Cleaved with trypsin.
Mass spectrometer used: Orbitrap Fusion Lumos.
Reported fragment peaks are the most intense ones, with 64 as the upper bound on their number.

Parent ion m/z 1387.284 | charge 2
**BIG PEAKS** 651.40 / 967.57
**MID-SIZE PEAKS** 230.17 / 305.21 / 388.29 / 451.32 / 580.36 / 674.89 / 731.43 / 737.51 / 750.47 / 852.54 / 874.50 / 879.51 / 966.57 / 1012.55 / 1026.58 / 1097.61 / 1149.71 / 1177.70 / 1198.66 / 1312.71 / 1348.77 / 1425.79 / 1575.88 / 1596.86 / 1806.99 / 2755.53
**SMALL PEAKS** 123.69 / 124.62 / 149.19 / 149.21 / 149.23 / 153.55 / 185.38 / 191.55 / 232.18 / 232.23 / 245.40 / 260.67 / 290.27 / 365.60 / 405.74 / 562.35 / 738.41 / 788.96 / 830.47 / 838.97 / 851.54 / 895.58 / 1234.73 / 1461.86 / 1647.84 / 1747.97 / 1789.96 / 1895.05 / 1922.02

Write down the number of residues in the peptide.
Length: 17 residues.

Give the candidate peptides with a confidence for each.
(tmtpro)-K(tmtpro)DDPIGNLNTAFEVAEK(tmtpro)
Estimated confidence: near certain

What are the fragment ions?
967.57: b3
651.40: y3
451.32: y1
852.54: b2
580.36: y2
1806.99: y14
1177.70: b5
750.47: y4
1026.58: y6
737.51: b1
305.21: whole tag
879.51: y5
1097.61: y7
1198.66: y8
1348.77: b7
1149.71: a5
1312.71: y9
731.43: b8^2
1596.86: y12
874.50: b11^2
1012.55: b13^2
1425.79: y10
1575.88: b9
1461.86: b8
838.97: b10^2
1789.96: y14-NH3
562.35: y2-H2O
1922.02: y15
1747.97: b11
1234.73: b6
830.47: b10-NH3^2
1895.05: b12